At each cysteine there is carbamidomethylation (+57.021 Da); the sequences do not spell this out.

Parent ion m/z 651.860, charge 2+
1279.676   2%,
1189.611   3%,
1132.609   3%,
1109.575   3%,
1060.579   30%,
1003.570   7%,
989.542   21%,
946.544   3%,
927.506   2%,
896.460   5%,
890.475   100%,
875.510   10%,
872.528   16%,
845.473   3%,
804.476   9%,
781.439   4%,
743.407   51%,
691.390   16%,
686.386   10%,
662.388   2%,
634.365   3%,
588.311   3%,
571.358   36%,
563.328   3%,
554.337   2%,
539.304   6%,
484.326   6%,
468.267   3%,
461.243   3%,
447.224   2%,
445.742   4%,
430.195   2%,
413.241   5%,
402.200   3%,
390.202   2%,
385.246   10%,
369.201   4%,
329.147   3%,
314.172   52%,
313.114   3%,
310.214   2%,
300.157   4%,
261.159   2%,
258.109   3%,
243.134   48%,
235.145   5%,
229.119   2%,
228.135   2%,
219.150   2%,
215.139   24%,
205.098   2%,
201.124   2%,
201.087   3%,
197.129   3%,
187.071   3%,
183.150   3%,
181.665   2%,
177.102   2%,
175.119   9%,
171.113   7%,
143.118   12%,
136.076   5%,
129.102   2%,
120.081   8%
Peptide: VAEGAALGAAFLGR
Confidence in the match: probable, 95%
Alternatives: none close
Elemental formula: C58H95N17O17; Monoisotopic mass: 1301.7092 Da; Matched intensity: 16%; Bond coverage: 9 of 13; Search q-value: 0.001; Species: Mycobacterium tuberculosis; Precursor neutral mass: 1301.705 Da
Fragment ions: y1 at 175.119, y5 at 563.328, y6 at 634.365, y7 at 691.390, y8 at 804.476, y9 at 875.510, y10 at 946.544, y11 at 1003.570, y12 at 1132.609, b2 at 171.113, b3 at 300.157, a2 at 143.118, Imm-F at 120.081
Probably co-isolated: LEAVFGDSPLVR [z=2] - b2 at 243.134, b3 at 314.172, b4 at 413.241, y4 at 484.326, y5 at 571.358, y6 at 686.386, y7 at 743.407, y8 at 890.475, y9 at 989.542, y10 at 1060.579

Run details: Species of origin: Mycobacterium tuberculosis H37Rv. Protease: trypsin. Data were collected on Orbitrap Eclipse.